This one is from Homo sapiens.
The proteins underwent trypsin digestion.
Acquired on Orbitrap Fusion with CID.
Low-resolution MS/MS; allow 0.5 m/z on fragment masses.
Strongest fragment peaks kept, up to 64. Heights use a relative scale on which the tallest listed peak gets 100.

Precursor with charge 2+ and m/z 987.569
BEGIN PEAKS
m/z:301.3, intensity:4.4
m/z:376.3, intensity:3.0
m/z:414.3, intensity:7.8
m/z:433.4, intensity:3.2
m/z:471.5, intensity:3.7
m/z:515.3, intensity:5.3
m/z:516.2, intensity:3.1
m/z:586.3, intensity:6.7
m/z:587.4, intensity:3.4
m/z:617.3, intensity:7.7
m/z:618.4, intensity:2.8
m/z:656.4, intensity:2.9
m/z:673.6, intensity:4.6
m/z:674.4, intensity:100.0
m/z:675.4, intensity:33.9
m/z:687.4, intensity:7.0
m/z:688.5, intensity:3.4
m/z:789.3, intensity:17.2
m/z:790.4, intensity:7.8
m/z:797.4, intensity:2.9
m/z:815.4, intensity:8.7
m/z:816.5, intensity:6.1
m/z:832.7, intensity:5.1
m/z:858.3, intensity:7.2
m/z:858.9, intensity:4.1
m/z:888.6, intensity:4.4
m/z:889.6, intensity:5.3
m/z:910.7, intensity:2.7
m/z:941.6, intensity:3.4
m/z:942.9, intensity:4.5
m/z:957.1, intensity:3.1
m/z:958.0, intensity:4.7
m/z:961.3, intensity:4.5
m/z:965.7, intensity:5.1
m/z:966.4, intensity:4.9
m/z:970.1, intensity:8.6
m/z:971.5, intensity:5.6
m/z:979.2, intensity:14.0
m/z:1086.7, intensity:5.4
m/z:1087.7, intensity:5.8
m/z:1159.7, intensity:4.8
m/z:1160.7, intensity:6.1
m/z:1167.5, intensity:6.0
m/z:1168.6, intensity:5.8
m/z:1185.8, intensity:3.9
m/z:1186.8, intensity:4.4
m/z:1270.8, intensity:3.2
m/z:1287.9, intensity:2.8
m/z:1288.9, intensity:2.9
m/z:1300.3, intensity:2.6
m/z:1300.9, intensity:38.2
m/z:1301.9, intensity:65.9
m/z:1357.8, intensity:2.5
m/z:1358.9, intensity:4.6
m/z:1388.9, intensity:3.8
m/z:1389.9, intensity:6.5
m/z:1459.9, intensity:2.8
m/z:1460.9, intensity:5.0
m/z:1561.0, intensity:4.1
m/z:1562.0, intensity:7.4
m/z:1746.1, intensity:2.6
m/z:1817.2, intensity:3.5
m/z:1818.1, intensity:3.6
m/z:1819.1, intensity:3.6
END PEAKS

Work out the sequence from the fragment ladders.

The precursor ion (m/z 987.569, charge 2+) has a neutral mass of 1973.123 Da.

y ladder as read from the C-terminus, with water plus a proton (19.018) as the base:
y1 376.3: +357.3 = K(+229.16)
y2 433.4: +57.1 = G
y4 617.3: +183.9 = possibly A + L/I, or P + S
y5 674.4: +57.1 = G
y6 789.3: +114.9 = D
y7 888.6: +99.3 = V
y9 1159.7: +271.1 = possibly D + R
y11 1388.9: +229.2 = possibly D + N, or Q + T
Beyond the last y ion, up to the whole peptide (MH+): 585.2 = residues not identified by this step

The b series goes from the N-terminus, and its starting value is a proton (1.007):
b2 414.3: +413.3 = possibly A + L/I, or P + S, after taking off the terminal +229.16
b3 515.3: +101.0 = T
b4 586.3: +71.0 = A
b5 687.4: +101.1 = T
b6 815.4: +128.0 = Q
b8 1086.7: +271.3 = possibly D + R
b9 1185.8: +99.1 = V
b10 1300.9: +115.1 = D
b11 1357.8: +56.9 = G

Partial sequence: [413.3 Da]TATQ[271.3 Da]VDG[183.9 Da]GK[+229.1629].

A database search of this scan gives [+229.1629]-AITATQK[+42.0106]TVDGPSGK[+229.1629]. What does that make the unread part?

[+229.1629]-AI accounts for the 413.3 gap (calc. 413.284).
K[+42.0106]T accounts for the 271.3 gap (calc. 271.153).
PS accounts for the 183.9 gap (calc. 184.085).
Peptide mass: 1973.120 Da (calculated).

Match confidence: 99%
Peak labels: 376.3 (y1); 414.3 (b2); 433.4 (y2); 515.3 (b3); 586.3 (b4); 587.4 (b4 M+1); 617.3 (y4); 618.4 (y4 M+1); 656.4 (y5-H2O); 674.4 (y5); 675.4 (y5 M+1); 687.4 (b5); 688.5 (b5 M+1); 789.3 (y6); 790.4 (y6 M+1); 797.4 (b6-H2O); 815.4 (b6); 888.6 (y7); 971.5 (y8-H2O); 1086.7 (b8); 1159.7 (y9); 1185.8 (b9); 1300.9 (b10); 1357.8 (b11); 1388.9 (y11)